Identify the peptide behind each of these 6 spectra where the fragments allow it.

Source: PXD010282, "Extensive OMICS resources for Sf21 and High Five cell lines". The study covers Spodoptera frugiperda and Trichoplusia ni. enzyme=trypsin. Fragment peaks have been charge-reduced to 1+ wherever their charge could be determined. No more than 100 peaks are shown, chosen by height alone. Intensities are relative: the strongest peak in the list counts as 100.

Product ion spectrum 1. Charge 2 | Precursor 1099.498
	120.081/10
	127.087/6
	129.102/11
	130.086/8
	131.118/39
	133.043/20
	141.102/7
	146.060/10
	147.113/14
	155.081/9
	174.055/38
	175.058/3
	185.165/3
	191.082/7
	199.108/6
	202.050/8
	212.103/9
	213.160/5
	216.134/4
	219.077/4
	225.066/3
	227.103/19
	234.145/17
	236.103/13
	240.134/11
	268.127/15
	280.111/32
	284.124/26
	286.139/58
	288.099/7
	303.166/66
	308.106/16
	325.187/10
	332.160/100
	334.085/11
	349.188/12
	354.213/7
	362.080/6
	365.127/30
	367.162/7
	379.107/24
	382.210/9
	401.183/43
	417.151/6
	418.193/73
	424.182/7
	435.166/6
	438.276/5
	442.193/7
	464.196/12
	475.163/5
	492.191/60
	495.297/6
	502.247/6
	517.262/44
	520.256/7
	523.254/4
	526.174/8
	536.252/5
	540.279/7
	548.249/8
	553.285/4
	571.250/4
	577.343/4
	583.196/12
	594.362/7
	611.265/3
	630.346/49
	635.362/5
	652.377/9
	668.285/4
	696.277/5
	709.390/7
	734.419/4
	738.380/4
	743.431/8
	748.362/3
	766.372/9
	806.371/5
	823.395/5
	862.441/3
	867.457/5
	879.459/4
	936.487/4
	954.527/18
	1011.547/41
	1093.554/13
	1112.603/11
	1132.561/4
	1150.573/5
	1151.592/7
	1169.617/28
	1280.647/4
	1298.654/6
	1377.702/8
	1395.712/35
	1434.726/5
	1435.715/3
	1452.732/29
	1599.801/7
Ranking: unassigned
Observed mass: 2196.981 Da

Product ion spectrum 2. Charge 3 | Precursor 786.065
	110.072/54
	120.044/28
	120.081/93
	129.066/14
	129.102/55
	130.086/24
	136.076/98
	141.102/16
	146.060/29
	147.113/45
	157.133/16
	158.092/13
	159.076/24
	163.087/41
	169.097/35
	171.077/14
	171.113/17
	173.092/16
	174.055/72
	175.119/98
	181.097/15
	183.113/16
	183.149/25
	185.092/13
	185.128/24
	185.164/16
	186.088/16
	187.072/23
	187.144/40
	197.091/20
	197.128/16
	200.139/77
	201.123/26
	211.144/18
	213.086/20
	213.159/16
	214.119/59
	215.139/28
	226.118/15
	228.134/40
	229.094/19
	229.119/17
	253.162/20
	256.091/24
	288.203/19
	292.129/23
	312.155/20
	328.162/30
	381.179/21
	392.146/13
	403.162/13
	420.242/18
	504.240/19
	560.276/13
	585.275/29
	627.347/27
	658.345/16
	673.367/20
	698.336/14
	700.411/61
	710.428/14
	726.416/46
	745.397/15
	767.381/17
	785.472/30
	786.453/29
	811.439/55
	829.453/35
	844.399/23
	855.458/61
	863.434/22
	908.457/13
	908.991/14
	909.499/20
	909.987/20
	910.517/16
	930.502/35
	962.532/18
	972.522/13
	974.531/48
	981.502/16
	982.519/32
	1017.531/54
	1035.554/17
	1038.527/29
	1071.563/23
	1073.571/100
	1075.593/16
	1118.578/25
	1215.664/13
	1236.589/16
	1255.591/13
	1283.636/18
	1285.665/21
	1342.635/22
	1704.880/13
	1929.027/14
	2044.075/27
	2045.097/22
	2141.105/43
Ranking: none found
Observed mass: 2355.173 Da

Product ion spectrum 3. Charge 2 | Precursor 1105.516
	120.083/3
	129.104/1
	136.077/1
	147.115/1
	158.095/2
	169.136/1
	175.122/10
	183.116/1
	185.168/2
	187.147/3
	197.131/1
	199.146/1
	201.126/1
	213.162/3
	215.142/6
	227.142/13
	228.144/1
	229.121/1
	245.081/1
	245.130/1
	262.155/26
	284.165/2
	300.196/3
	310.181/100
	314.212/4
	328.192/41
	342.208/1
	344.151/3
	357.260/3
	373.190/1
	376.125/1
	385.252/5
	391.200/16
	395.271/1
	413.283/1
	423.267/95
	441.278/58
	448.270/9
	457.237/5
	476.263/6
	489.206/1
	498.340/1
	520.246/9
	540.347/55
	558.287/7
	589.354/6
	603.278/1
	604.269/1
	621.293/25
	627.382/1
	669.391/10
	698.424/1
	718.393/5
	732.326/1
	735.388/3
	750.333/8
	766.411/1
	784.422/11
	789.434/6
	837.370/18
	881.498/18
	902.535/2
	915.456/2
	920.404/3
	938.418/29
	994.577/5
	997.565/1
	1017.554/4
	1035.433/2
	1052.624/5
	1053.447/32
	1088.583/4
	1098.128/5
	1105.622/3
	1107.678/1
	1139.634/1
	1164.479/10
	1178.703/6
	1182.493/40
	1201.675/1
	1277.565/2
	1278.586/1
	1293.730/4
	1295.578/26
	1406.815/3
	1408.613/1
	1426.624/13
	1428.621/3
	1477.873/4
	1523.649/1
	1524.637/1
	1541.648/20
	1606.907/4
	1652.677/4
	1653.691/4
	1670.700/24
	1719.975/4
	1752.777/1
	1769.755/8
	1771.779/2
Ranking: no peptide assigned
Observed mass: 2209.017 Da

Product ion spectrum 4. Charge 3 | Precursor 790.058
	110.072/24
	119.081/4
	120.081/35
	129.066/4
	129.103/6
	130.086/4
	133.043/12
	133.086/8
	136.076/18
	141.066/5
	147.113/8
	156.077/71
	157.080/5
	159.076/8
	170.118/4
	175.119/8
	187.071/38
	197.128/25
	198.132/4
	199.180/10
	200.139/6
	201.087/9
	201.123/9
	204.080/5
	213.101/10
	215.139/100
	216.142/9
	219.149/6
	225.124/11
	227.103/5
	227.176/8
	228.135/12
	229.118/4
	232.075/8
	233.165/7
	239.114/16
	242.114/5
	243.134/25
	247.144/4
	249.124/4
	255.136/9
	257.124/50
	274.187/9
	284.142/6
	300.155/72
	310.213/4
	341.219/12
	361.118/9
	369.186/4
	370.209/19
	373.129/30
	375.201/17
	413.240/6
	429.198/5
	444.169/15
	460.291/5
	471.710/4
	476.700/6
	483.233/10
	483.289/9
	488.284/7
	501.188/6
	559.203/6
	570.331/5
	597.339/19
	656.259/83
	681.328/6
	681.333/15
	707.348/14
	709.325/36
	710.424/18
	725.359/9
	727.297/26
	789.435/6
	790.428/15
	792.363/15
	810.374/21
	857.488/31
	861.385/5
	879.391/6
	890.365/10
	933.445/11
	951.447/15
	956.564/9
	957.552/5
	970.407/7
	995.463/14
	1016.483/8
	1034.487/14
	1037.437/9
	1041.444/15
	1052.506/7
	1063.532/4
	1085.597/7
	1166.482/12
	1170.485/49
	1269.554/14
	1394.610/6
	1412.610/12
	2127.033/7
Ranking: no reliable match
Observed mass: 2367.152 Da

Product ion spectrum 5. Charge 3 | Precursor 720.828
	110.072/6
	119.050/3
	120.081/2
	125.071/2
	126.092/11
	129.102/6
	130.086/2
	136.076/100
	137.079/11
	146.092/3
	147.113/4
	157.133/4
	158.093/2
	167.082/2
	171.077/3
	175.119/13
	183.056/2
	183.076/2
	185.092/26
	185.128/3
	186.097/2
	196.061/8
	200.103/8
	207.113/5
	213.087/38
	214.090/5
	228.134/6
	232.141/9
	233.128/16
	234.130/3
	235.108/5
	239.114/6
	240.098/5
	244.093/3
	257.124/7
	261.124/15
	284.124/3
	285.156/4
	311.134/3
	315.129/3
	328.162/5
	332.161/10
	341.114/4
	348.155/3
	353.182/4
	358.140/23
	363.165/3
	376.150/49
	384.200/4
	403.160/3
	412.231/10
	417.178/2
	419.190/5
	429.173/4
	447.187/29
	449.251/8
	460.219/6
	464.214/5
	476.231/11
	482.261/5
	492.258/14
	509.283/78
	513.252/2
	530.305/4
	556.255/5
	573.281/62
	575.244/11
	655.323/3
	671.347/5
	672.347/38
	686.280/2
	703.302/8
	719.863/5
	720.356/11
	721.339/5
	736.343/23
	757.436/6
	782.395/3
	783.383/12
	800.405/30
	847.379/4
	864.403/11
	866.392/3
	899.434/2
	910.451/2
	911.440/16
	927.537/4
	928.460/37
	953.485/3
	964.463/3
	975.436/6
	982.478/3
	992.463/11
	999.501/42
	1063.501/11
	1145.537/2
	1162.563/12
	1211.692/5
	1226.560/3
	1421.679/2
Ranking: not identified
Observed mass: 2159.462 Da

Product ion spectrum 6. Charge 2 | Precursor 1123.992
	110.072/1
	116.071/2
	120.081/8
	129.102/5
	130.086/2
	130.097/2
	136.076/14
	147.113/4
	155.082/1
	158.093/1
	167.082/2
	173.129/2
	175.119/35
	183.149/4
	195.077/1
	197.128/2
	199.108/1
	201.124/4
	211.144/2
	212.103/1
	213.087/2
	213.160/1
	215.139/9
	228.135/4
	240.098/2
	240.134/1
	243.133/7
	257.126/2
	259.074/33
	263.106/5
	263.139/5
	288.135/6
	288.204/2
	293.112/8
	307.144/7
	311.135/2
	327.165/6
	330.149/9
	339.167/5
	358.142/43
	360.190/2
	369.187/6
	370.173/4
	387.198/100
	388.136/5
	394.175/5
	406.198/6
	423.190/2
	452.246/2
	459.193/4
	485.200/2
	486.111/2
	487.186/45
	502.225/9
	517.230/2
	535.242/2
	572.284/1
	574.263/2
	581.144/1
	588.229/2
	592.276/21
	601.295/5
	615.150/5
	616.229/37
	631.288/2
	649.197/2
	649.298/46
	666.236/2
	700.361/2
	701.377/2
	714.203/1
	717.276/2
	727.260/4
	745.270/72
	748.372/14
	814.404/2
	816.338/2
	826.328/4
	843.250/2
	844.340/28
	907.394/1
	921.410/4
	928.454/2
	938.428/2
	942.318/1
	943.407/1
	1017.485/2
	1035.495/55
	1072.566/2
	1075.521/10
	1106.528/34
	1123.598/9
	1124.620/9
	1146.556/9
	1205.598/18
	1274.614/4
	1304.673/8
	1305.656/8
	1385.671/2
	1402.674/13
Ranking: no peptide assigned
Observed mass: 2245.969 Da